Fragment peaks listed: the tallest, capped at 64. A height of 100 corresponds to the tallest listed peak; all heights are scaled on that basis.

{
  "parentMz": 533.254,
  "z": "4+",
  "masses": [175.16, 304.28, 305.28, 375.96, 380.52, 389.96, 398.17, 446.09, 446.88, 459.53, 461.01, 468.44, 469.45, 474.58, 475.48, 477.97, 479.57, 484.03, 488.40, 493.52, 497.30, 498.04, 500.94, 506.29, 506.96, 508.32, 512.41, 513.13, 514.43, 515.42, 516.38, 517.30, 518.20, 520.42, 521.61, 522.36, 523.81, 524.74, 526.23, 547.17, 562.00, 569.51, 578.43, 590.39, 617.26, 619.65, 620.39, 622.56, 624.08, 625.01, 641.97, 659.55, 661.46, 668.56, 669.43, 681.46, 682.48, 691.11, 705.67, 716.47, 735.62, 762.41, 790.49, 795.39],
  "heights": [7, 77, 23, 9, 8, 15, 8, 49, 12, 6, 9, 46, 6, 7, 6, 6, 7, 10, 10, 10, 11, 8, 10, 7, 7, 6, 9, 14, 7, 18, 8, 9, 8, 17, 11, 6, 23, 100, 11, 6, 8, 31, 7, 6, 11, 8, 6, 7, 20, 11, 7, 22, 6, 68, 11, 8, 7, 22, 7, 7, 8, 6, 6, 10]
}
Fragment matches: 175.16 y1, 590.39 y4, 569.51 y9^2, 668.56 y11^2, 446.09 y11^3, 484.03 y12^3, 681.46 b6, 795.39 b7, 497.30 b9^2, 488.40 b9-H2O^2, 523.81 b10-H2O^2
Call: LEHLGMNPTAEAYLMM(+15.99)HR
Match probability: 0.55
Next best: LEHLGMNPTAEAYLM(+15.99)MHR (prob. 0.45)
These differ only in where the modification sits.

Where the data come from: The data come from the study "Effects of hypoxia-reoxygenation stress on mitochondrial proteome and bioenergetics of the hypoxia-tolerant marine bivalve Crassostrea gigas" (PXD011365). Biological source: Magallana gigas. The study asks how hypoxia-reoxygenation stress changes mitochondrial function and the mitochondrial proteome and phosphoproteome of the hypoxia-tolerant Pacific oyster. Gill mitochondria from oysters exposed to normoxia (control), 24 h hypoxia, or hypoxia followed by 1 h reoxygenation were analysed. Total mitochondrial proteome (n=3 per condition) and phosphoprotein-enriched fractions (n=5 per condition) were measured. The digestion used trypsin. Low-resolution MS/MS; allow 0.5 m/z on fragment masses.